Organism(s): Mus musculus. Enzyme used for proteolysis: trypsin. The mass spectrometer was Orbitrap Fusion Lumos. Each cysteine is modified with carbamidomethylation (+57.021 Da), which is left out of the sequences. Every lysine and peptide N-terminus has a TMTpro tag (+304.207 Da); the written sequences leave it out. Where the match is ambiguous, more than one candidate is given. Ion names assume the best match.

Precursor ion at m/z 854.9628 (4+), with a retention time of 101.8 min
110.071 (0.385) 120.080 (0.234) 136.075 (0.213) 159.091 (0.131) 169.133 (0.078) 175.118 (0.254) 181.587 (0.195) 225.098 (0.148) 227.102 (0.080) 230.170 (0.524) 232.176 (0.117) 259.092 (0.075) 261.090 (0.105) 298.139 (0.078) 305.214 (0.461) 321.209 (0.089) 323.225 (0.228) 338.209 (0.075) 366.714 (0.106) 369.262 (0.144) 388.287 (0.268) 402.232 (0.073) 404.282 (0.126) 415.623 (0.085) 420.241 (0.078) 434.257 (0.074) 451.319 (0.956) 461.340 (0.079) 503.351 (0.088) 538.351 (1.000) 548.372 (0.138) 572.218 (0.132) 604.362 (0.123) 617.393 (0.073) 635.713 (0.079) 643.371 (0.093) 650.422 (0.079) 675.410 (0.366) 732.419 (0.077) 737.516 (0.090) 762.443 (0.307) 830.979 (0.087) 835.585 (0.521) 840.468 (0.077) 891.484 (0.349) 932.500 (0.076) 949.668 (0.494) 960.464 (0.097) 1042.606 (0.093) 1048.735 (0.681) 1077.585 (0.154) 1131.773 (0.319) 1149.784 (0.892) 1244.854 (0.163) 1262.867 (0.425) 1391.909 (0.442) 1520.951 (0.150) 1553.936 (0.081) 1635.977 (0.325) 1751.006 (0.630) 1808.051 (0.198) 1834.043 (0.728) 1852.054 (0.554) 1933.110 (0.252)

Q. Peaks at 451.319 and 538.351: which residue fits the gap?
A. Between the peaks lies a gap of 87.032, matching serine (S), for which the residue mass is 87.032.

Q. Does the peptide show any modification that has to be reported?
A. No, nothing to report.

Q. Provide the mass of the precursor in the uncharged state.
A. Using (m/z − 1.00728) × 4, the mass is 3415.822 Da.

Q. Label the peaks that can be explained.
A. 110.071 [immonium H]; 225.098 [SH internal]; 259.092 [EE internal]; 261.090 [ME internal]; 305.214 [tag ion]; 338.209 [y(3)^2]; 369.262 [b(1)^2]; 451.319 [y(1)]; 538.351 [y(2)]; 675.410 [y(3)]; 737.516 [b(1)]; 762.443 [y(4)]; 891.484 [y(5)]; 949.668 [b(3)]; 1048.735 [b(4)]; 1077.585 [y(7)]; 1131.773 [b(5)-18]; 1149.784 [b(5)]; 1244.854 [b(6)-18]; 1262.867 [b(6)]; 1391.909 [b(7)]; 1520.951 [b(8)]; 1635.977 [b(9)]; 1751.006 [b(10)]; 1834.043 [b(11)-18]; 1852.054 [b(11)]; 1933.110 [b(12)-18]

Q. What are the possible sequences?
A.
1. KVLVTIEEDDTVMEESVESHSK: 99%